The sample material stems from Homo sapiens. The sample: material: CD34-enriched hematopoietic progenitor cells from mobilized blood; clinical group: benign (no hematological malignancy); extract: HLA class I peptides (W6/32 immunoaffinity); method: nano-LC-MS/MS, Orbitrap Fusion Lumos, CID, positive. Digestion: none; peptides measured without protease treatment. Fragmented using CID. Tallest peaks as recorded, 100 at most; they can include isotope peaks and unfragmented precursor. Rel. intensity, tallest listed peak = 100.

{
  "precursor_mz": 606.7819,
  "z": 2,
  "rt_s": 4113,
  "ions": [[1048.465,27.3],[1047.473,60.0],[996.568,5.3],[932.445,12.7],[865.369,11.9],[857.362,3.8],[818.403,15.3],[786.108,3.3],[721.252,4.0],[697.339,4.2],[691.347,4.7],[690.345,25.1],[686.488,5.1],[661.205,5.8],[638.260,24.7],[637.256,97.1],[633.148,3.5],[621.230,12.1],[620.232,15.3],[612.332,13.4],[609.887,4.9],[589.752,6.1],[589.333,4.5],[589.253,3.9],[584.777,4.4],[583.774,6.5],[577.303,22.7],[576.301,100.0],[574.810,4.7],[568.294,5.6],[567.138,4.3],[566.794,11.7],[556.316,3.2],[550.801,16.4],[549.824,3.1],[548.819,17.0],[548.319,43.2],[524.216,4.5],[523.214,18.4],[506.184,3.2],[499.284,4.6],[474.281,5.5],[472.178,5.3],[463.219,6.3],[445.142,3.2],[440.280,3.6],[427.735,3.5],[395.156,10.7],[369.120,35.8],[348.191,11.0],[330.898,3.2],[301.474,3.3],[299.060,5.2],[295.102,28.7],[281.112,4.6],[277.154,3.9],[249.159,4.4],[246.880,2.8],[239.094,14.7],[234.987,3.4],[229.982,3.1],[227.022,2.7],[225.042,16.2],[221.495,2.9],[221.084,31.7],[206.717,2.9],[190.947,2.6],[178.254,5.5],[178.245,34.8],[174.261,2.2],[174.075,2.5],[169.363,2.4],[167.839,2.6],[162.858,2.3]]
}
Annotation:
m/z 249.159: a2
m/z 277.154: b2
m/z 281.112: y2
m/z 348.191: b3
m/z 395.156: y3
m/z 463.219: b4
m/z 472.178: int NQND
m/z 506.184: y4-NH3
m/z 523.214: y4
m/z 524.216: y4+i
m/z 576.301: b5
m/z 577.303: b5+i
m/z 620.232: y5-NH3
m/z 621.230: y5-NH3+i
m/z 637.256: y5
m/z 638.260: y5+i
m/z 690.345: b6
m/z 691.347: b6+i
m/z 818.403: b7
m/z 865.369: y7
m/z 932.445: b8
m/z 1047.473: b9
Putative peptide: IYADLNQNDF (confidence 0.99)
Chemical formula: C54H77N13O19
Precursor error: +2.8 ppm
Matched intensity: 51%
Bond coverage: 8 of 9
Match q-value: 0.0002
Protein match: Fatty acyl-CoA reductase 2 (FAR2, Q96K12)
Protein's organism: Homo sapiens
Measured neutral mass: 1211.549 Da
Residues whose order the peaks leave open: I1-Y2